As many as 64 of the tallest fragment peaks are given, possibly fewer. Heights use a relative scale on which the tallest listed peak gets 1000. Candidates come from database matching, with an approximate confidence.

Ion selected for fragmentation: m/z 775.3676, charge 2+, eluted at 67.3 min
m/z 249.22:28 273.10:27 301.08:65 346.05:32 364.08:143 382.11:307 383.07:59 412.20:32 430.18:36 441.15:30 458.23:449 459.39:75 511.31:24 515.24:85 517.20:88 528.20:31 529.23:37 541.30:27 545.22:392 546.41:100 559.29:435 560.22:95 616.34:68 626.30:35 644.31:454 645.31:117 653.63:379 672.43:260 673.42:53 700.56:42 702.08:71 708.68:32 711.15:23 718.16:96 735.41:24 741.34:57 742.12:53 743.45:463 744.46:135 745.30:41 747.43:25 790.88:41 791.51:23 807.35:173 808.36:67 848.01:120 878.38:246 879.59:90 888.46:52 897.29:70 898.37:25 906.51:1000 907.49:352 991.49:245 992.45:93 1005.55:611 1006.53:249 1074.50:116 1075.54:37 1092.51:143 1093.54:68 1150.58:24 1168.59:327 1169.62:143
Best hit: DEHYVYALTPGRE
P(correct): 99%
Chemical formula: C69H100N18O23; Backbone bonds with an ion: 9 of 12; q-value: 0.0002; Measured neutral mass: 1548.721 Da
Fragment matches: b3-H2O at 364.08 | b3 at 382.11 | b3 M+1 at 383.07 | y4-NH3 at 441.15 | y4 at 458.23 | y4 M+1 at 459.39 | a4 at 517.20 | b4-NH3 at 528.20 | y5-H2O at 541.30 | b4 at 545.22 | b4 M+1 at 546.41 | y5 at 559.29 | y5 M+1 at 560.22 | a5 at 616.34 | b5-H2O at 626.30 | b5 at 644.31 | b5 M+1 at 645.31 | y11++ at 653.63 | y6 at 672.43 | y6 M+1 at 673.42 | y12++ at 718.16 | y7 at 743.45 | y7 M+1 at 744.46 | b6 at 807.35 | b6 M+1 at 808.36 | b7 at 878.38 | y8-H2O at 888.46 | y8 at 906.51 | y8 M+1 at 907.49 | b8 at 991.49 | b8 M+1 at 992.45 | y9 at 1005.55 | y9 M+1 at 1006.53 | b9-H2O at 1074.50 | b9-H2O M+1 at 1075.54 | b9 at 1092.51 | b9 M+1 at 1093.54 | y10-H2O at 1150.58 | y10 at 1168.59 | y10 M+1 at 1169.62

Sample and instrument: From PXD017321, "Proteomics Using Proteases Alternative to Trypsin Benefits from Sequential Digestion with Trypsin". The sample is from Schizosaccharomyces pombe OY26. Conditions of this sample: strain: oy26; material: whole cell lysate; extract: in-gel digest with AspN. Enzyme used for proteolysis: Asp-N. Acquisition details: instrument LTQ Orbitrap Elite, fragmentation CID. Fragment tolerance: 0.5 m/z.